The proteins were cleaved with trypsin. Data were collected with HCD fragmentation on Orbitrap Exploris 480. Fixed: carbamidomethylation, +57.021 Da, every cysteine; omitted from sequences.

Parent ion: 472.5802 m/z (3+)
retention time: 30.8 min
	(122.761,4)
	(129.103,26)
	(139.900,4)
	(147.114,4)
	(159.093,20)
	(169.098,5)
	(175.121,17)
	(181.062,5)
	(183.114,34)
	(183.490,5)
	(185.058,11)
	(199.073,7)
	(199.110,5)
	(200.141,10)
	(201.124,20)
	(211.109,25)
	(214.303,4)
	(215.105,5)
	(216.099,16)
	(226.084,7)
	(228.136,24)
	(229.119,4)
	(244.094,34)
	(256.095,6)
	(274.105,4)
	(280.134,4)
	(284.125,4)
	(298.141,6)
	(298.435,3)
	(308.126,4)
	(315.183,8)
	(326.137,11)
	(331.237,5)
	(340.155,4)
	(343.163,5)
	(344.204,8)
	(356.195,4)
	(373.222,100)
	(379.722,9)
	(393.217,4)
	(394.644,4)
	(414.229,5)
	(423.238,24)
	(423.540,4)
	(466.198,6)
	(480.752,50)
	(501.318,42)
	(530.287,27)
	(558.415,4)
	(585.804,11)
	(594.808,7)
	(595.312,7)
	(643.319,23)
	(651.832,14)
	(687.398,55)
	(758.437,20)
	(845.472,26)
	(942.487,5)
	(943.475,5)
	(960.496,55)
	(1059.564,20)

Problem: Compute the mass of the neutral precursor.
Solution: Subtract 1.00728 from the m/z and multiply the result by 3: 1414.719 Da.

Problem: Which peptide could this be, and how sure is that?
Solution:
1. LNEVDSAWKPTR (secure)

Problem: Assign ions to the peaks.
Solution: 373.22: y3, 687.40: y5, 960.50: y8, 480.75: y8++, 501.32: y4, 244.09: internal-NE, 530.29: y9++, 845.47: y7, 211.11: b2-NH3, 228.14: b2, 423.24: y7++, 643.32: y11-NH3++, 159.09: imm(W), 201.12: internal-EV-CO, 1059.56: y9, 758.44: y6, 175.12: y1, 216.10: internal-NE-CO, 651.83: y11++, 585.80: y10-H2O++, 200.14: a2, 379.72: y6++, 344.20: y5++, 315.18: internal-WK, 595.31: y10++ iso1, 594.81: y10++, 226.08: internal-NE-H2O, 256.10: internal-DSA-H2O, 343.16: internal-NEV, 414.23: y7-H2O++, 943.48: y8-NH3, 215.11: internal-VD, 942.49: y8-H2O, 199.11: internal-PT, 356.20: y3-NH3, 340.16: b3-NH3, 229.12: internal-EV, 274.11: internal-DSA

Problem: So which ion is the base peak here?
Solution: The ion observed at m/z 373.222 is y3. It represents the last 3 residues (PTR), charge 1+.